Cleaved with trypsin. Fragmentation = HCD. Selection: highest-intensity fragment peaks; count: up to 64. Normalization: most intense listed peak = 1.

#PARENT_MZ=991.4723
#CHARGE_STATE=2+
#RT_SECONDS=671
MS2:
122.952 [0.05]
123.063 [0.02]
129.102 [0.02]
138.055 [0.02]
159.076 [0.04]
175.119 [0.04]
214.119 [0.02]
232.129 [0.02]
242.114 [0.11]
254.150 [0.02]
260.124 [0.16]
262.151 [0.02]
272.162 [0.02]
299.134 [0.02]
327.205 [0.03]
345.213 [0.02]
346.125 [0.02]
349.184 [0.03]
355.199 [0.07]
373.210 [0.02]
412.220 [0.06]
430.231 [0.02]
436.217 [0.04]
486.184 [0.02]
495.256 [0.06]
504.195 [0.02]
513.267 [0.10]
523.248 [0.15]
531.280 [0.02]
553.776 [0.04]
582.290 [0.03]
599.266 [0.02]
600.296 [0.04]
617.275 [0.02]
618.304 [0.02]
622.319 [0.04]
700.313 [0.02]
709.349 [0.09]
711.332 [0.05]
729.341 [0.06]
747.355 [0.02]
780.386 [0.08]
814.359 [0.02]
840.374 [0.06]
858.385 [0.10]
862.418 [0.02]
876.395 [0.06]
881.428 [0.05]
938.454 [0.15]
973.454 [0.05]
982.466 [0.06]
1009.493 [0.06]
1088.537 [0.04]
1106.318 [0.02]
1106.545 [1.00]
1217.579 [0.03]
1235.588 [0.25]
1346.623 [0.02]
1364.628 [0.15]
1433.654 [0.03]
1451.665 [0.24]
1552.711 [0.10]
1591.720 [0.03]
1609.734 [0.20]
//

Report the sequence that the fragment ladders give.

The precursor ion (m/z 991.4723, charge 2+) has a neutral mass of 1980.930 Da.

y series, read from the C-terminus, starting from water plus a proton (19.018):
y1 175.119: +156.101 = R
y2 262.151: +87.032 = S
y3 349.184: +87.033 = S
y4 436.217: +87.033 = S
y5 523.248: +87.031 = S
y6 622.319: +99.071 = V
y7 709.349: +87.030 = S
y8 780.386: +71.037 = A
y9 881.428: +101.042 = T
y10 938.454: +57.026 = G
y11 1009.493: +71.039 = A
y12 1106.545: +97.052 = P
y13 1235.588: +129.043 = E
y14 1364.628: +129.040 = E
y15 1451.665: +87.037 = S
y16 1552.711: +101.046 = T
y17 1609.734: +57.023 = G
From the last y ion up to MH+: 372.20 = a gap (residues unknown)

b ions, from the N-terminus, starting at a proton (1.007):
b2 159.076: +158.069 = a gap that could be A + S, or G + T
b3 260.124: +101.048 = T
b4 373.210: +113.086 = L/I
b5 430.231: +57.021 = G
b6 531.280: +101.049 = T
b8 747.355: +216.075 = a gap that could be C + L/I, or D + T, or E + S
b9 876.395: +129.040 = E
b10 973.454: +97.059 = P

These singly charged ions give only part of the sequence: <gap 158.069>TLGTSEEPAGTASVSSSSR. L stands for leucine or isoleucine, which have the same mass.

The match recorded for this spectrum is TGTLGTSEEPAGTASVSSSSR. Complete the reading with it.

Gap 158.069 -> TG (158.069)
Peptide mass: 1980.924 Da (calculated).

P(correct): 99%
Peak identities: y12+ (1106.55) | y13+ (1235.59) | y15+ (1451.67) | y17+ (1609.73) | b3+ (260.12) | y14+ (1364.63) | y5+ (523.25) | y10+ (938.45) | b3-H2O+ (242.11) | b9-H2O+ (858.39) | y16+ (1552.71) | b6-H2O+ (513.27) | y7+ (709.35) | y8+ (780.39) | b4-H2O+ (355.20) | b5-H2O+ (412.22) | b8-H2O+ (729.34) | b9+ (876.40) | y11+ (1009.49) | p-H2O++ (982.47) | y9+ (881.43) | b10+ (973.45) | y12-H2O+ (1088.54) | y6+ (622.32) | y4+ (436.22) | b7-H2O+ (600.30) | y1+ (175.12) | y12++ (553.78) | b2+ (159.08) | y17-H2O+ (1591.72) | y13-H2O+ (1217.58) | y3+ (349.18) | y15-H2O+ (1433.65) | b6+ (531.28) | y14-H2O+ (1346.62) | b5+ (430.23) | int GTL-H2O (254.15) | b4+ (373.21) | a4+ (345.21) | y2+ (262.15) | b8+ (747.36) | int SEE (346.13) | int GTL (272.16) | a3+ (232.13)